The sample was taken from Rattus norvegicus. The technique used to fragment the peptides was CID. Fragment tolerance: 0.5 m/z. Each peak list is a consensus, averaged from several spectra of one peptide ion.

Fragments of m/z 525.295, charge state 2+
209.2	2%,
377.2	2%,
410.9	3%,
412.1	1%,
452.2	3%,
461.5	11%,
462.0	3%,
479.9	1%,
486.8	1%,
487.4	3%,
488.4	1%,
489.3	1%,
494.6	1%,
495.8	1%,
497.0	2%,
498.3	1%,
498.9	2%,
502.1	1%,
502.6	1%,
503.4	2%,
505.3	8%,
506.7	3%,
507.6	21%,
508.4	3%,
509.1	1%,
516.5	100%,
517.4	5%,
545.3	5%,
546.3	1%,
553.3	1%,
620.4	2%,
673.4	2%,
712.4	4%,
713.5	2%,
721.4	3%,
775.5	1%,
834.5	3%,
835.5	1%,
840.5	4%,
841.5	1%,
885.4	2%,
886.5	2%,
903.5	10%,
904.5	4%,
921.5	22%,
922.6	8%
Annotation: y4 at 505.3; y6 +TD at 721.4; y7 +L at 834.5; y8 +S at 921.5; y8++ at 461.5; b5 at 545.3; b6 +K at 673.4; b8 +TE at 903.5; y4-H2O at 487.4; prec-H2O++ at 516.5; b5 M+1 at 546.3; y7 M+1 at 835.5; y8 M+1 at 922.6
Peptide matches: {"KSLTDKTEK": "secure, 99%"}
Modified residues: none
Elemental formula: C44H80N12O17
Backbone bonds with an ion: 6 of 8
Source protein: Prothrombin (F2, P18292)
Position in protein: 341-349
Residues whose order the peaks leave open: T4-D5, T7-E8